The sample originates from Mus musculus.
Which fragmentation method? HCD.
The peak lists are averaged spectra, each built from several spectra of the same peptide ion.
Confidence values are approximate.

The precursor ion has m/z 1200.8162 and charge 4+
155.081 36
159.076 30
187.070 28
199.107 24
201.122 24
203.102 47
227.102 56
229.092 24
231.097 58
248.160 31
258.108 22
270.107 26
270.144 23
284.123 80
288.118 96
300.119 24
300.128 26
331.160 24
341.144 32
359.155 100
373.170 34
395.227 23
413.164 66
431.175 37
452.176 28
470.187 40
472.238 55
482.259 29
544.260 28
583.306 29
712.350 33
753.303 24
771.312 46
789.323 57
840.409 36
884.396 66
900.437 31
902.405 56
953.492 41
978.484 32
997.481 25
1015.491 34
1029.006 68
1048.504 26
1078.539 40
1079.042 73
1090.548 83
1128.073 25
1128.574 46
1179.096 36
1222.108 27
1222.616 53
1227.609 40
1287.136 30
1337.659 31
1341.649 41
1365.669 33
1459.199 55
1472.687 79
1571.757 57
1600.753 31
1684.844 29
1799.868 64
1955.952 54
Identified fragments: 248.160 y2, 395.227 y3, 482.259 y4, 583.306 y5, 712.350 y6, 840.409 y7, 953.492 y8, 1090.548 y9, 1227.609 y10, 1341.649 y11, 1571.757 y13, 1684.844 y14, 1799.868 y15, 900.437 y15++, 1955.952 y17, 978.484 y17++, 1029.006 y18++, 1078.539 y19++, 1128.073 y20++, 1222.108 y22++, 1365.669 y25++, 231.097 b2, 288.118 b3, 359.155 b4, 472.238 b5, 789.323 b8, 902.405 b9, 1015.491 b10, 1472.687 b16, 270.107 b3-H2O, 341.144 b4-H2O, 771.312 b8-H2O, 884.396 b9-H2O, 997.481 b10-H2O, 203.102 a2, 331.160 a4, 1600.753 parent+++, 155.081 int GP, 159.076 int AS, 187.070 int EG, 199.107 int PE-CO, 201.122 int SL, 227.102 int PE, 229.092 int GGN, 258.108 int QE, 284.123 int EGP, 300.128 int GGNA, 373.170 int TGVD, 413.164 int EGPE, 431.175 int IDDS, 470.187 int PEGEG, 1079.042 y19++ 13C, 1128.574 y20++ 13C, 1222.616 y22++ 13C
Matches:
1) TEGAIDDSLIGGNASAEGPEGEGTESTVVTGVDIVMNHHLQETSFTK	99%
Modified residues: none
Backbone bonds with an ion: 27 of 46
From protein: Translationally-controlled tumor protein (Tpt1, P63028)
Residues: 39-85
Protein's organism: Mus musculus